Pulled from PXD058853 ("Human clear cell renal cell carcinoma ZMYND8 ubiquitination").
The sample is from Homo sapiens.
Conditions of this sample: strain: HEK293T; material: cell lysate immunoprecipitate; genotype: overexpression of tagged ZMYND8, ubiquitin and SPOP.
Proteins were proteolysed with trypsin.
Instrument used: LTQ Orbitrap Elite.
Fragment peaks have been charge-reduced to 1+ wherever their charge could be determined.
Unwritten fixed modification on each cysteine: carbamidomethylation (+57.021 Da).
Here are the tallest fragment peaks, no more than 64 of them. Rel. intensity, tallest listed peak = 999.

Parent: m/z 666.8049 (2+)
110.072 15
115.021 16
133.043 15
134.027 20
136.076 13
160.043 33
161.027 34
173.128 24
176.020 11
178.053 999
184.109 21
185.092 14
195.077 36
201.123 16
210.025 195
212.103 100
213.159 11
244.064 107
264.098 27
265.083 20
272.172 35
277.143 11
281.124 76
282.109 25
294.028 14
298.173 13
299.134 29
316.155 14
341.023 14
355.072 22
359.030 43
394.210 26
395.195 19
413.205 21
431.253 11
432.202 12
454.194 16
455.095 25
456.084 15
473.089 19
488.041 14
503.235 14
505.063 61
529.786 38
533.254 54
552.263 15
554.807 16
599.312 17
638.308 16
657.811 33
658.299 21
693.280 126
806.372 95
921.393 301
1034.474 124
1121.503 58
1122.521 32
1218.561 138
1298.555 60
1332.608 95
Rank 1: NPSIDLCTCPR
P(correct): 99%
Modified residues: only the fixed ones | Calculated monoisotopic mass: 1331.5962 Da | Mass error: -0.7 ppm | Share of listed intensity explained: 40% | Backbone bonds with an ion: 9 of 10 | Protein match: Putative ATP-dependent RNA helicase DHX57 (DHX57, Q6P158) | Stretches of unproven order: P10-R11
Peak annotations: 133.043 Imm-C(cam), 184.109 a2, 195.077 b2-NH3, 212.103 b2, 272.172 y2, 281.124 b3-H2O, 282.109 b3-NH3, 298.173 int(PSI), 299.134 b3, 394.210 b4-H2O, 395.195 b4-NH3, 413.205 int(PSID), 432.202 y3, 533.254 y4, 693.280 y5, 806.372 y6, 921.393 y7, 1034.474 y8, 1121.503 y9, 1218.561 y10, 1332.608 p